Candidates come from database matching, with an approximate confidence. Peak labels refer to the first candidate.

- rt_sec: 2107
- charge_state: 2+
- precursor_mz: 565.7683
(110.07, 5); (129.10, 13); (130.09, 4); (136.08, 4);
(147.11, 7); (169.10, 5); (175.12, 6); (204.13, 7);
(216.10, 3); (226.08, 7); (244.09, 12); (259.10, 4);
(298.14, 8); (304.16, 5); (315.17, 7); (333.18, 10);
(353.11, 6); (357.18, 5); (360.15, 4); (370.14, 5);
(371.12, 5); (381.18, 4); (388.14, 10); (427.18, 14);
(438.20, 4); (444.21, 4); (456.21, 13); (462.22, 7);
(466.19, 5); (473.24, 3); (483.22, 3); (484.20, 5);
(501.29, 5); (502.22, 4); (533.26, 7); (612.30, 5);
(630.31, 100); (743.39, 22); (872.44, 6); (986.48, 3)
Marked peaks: 129.10 -> y1-H2O, 130.09 -> y1-NH3, 147.11 -> y1, 169.10 -> int(PA), 204.13 -> y2, 216.10 -> int(NE-CO), 226.08 -> int(NE-H2O), 244.09 -> int(NE), 259.10 -> b3, 298.14 -> int(PAE), 315.17 -> y3-H2O, 333.18 -> y3, 357.18 -> int(NEL), 360.15 -> a4, 370.14 -> b4-H2O, 371.12 -> b4-NH3, 388.14 -> b4, 427.18 -> int(PAEE), 444.21 -> y4-H2O, 462.22 -> y4, 483.22 -> b5-H2O, 484.20 -> b5-NH3, 533.26 -> y5, 612.30 -> y6-H2O, 630.31 -> y6, 743.39 -> y7, 872.44 -> y8, 986.48 -> y9
Likeliest peptide: GSNELPAEEGK [0.99]
Chemical formula: C46H75N13O20 | Precursor mass error: -2.7 ppm | Bond coverage: 9 of 10 | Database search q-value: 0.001 | Species: Mus musculus | Neutral mass: 1129.522 Da | Stretches of unproven order: G1-S2

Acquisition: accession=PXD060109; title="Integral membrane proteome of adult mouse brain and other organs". Sample from Mus musculus. Experimental condition: genotype: wild type; material: heart; extract: integral membrane fraction (carbonate-extracted); time: adult. The peptides come from proteins digested with trypsin.